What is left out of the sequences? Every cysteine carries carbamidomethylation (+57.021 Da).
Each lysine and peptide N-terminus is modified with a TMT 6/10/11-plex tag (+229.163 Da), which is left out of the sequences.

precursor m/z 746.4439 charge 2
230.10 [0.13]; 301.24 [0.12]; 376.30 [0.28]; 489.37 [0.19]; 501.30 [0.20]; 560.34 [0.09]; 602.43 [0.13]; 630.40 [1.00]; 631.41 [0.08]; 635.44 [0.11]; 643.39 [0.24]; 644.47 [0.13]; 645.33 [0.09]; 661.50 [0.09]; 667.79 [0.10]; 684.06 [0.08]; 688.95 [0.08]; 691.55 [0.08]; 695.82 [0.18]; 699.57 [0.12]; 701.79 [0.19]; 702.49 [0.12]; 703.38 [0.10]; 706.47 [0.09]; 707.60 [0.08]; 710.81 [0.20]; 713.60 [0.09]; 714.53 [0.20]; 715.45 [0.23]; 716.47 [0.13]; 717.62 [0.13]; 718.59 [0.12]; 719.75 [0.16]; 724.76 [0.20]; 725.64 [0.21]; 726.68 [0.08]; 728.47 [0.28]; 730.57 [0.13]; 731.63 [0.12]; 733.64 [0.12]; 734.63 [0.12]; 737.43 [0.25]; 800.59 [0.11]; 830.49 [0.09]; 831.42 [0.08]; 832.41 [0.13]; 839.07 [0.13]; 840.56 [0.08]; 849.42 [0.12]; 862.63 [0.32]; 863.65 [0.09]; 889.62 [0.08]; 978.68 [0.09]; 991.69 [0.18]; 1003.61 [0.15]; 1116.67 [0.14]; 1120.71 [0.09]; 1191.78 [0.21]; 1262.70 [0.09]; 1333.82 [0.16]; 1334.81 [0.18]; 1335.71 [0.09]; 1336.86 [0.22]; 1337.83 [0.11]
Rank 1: AAEELPYLK, probability 0.99
Chemical formula: C64[13C]8H116N12[15N]2O19
Cleavages seen: 7 of 8
Protein: 6-phosphofructo-2-kinase/fructose-2,6-bisphosphatase 4 (Pfkfb4, Q6DTY7)
Protein positions: 406-414
Organism: Mus musculus
Observed mass: 1490.873 Da
Peak labels: 630.40 is b4, 862.63 is y5, 376.30 is y1, 737.43 is precursor-H2O++, 715.45 is a5, 1191.78 is y8, 501.30 is b3, 489.37 is y2, 991.69 is y6, 1003.61 is b7, 1116.67 is b8, 602.43 is a4, 301.24 is b1, 635.44 is y3-NH3, 1120.71 is y7, 863.65 is y5 M+1, 840.56 is b6, 631.41 is b4 M+1

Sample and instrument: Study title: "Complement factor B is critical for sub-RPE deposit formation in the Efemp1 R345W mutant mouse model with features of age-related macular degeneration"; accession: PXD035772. Organism(s): Mus musculus. The digesting enzyme was trypsin. Tandem mass spectra were obtained on Orbitrap Fusion Lumos by means of CID fragmentation. Fragments were measured at unit resolution, so match them within 0.5 m/z.